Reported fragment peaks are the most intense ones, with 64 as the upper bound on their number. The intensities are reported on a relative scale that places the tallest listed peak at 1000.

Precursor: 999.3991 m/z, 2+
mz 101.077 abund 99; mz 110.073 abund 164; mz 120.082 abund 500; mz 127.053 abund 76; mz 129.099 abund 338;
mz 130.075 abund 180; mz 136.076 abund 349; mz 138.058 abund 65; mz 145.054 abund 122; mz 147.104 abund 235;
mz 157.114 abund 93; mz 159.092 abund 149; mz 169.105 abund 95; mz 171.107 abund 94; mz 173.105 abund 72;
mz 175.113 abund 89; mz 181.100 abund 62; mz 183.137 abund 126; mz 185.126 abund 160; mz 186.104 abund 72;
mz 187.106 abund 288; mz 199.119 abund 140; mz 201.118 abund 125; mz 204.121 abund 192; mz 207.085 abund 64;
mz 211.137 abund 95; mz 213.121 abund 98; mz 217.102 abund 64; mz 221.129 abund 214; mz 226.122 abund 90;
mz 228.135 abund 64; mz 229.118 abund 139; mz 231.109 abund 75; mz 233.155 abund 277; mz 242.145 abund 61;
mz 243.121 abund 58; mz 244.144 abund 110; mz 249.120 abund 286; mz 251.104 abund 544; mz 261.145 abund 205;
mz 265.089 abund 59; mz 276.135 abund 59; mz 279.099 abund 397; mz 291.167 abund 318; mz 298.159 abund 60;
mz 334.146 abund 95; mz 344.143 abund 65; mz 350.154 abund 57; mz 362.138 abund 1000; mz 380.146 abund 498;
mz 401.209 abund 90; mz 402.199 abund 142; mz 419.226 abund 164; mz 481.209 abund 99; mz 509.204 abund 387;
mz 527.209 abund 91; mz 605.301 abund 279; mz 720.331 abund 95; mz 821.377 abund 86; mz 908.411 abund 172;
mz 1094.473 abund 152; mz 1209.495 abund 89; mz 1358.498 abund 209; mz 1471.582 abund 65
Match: DYTFIC[Methylthio]DGESTDWQSGK
Conf.: high
Modifications: methylthio (MMTS) blocking on C6; Formula: C85H120N20O32S2; Calculated monoisotopic mass: 1996.7819 Da; Error: +0.9 ppm; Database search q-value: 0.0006; Residues the ladder does not order: D1-Y2, G8-E9, S15-K17
Assignments: 291.17 (y3), 419.23 (y4), 605.30 (y5), 720.33 (y6), 821.38 (y7), 908.41 (y8), 1094.47 (y10), 1209.50 (y11), 1358.50 (y12), 1471.58 (y13), 279.10 (b2), 380.15 (b3), 527.21 (b4), 187.11 (y2-NH3), 401.21 (y4-H2O), 402.20 (y4-NH3), 362.14 (b3-H2O), 509.20 (b4-H2O), 251.10 (a2), 120.08 (Imm-F), 136.08 (Imm-Y), 159.09 (Imm-W)

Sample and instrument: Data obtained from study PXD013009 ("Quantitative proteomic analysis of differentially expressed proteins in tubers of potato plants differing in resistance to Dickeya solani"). The biological source of the sample is Solanum tuberosum. Recorded for this sample: material: tuber tissue. Enzyme used for proteolysis: trypsin. The mass spectrometer used for acquisition was Q Exactive.